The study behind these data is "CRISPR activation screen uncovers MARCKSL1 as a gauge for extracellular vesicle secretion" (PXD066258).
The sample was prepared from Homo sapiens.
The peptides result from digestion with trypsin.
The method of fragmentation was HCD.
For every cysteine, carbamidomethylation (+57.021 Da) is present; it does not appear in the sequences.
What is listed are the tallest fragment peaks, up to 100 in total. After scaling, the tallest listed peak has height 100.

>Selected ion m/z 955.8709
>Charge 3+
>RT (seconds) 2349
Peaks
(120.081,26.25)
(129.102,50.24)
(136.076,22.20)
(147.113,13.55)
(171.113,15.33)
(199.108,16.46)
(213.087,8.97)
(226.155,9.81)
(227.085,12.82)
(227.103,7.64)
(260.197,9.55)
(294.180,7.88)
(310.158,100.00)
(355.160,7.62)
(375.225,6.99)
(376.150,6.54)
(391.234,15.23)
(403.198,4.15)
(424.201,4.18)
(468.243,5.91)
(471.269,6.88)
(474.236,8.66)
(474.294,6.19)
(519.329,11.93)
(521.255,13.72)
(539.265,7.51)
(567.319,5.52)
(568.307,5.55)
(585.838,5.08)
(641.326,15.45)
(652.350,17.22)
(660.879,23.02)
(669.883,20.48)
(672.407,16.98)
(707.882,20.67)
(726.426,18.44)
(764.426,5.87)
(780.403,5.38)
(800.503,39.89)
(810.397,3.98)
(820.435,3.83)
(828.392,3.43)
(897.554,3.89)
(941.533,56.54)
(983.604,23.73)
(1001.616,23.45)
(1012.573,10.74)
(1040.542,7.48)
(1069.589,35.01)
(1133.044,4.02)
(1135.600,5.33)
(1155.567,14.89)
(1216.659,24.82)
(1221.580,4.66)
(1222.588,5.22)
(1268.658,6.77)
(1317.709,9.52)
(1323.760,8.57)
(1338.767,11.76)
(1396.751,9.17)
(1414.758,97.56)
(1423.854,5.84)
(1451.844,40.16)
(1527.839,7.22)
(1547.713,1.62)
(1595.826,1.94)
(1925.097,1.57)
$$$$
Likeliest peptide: KPPPVPALPSK[+226.0776]LPTFGAPEQLVDLK
Conf.: good, 90%
PTMs: biotinylation on K11 | Molecular formula: C135H217N31O35S | Mass error: +1.2 ppm | Bonds covered: 15 of 24 | Protein's organism: Homo sapiens
Fragment ions: y1 (147.113); y2 (260.197); y3 (375.225); y4 (474.294); y8 (941.533); y8++ (471.269); y9 (1012.573); y10 (1069.589); y11 (1216.659); y12 (1317.709); y13 (1414.758); y13++ (707.882); y14 (1527.839); y14++ (764.426); b2 (226.155); b5 (519.329); b8 (800.503); b9 (897.554); b11 (1338.767); b11++ (669.883); b12 (1451.844); b12++ (726.426); y1-H2O (129.102); y13-H2O (1396.751); b11-H2O++ (660.879); a12 (1423.854); internal PT-CO (171.113); internal PT (199.108); internal PE (227.103); internal PPV (294.180); internal PEQ (355.160); internal PPPV (391.234); internal PTFG (403.198); internal PEQL (468.243); internal PTFGA (474.236); internal PSK[+226.0776]-H2O (521.255); internal PSK[+226.0776] (539.265); internal LPSK[+226.0776] (652.350); internal PALPSK[+226.0776] (820.435); imm F (120.081)